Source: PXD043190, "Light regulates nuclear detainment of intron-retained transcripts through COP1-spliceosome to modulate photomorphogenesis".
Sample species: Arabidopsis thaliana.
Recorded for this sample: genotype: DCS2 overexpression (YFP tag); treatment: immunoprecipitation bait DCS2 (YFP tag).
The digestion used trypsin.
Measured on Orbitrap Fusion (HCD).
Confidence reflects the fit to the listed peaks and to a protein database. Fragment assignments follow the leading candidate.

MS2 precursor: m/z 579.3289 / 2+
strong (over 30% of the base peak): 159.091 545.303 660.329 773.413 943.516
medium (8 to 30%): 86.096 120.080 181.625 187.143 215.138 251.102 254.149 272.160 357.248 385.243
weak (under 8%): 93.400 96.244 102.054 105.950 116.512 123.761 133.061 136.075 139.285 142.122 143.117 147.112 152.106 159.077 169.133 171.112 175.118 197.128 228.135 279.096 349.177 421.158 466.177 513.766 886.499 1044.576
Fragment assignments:
y1: 175.118
y5: 545.303
y6: 660.329
y7: 773.413
y8: 886.499
y9: 943.516
b2: 215.138
b3: 272.160
b4: 385.243
b2-H2O: 197.128
b3-H2O: 254.149
a2: 187.143
a4: 357.248
int. GL-CO: 143.117
int. TG: 159.077
int. GL: 171.112
Imm-L/I: 86.096
Matches: {"LTGLLDPVSSR": "confident, 99%"}
Monoisotopic mass: 1156.6452 Da
Explained intensity: 68%
Cleavages seen: 6 of 10
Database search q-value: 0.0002
Termini: one end was not made by the enzyme
Stretches of unproven order: L1-T2, P7-S10